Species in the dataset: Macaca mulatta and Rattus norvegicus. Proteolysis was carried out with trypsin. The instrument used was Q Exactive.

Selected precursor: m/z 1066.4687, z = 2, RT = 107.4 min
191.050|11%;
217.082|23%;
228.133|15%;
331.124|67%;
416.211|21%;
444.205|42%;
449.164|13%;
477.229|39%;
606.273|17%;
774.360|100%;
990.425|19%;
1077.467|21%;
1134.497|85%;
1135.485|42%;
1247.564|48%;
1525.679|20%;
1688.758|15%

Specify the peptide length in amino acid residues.
19 residues long.

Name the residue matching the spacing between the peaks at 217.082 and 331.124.
The observed gap, 114.042, agrees with the residue mass of asparagine (N), 114.043.

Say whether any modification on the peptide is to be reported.
None.

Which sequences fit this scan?
SENIYDYLGSSEPAENESK [0.99]

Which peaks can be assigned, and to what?
477.229: y4
606.273: y5
774.360: y7
990.425: y9
1077.467: y10
1134.497: y11
1247.564: y12
1525.679: y14
1688.758: y15
217.082: b2
331.124: b3
444.205: b4
416.211: a4
228.133: internal NI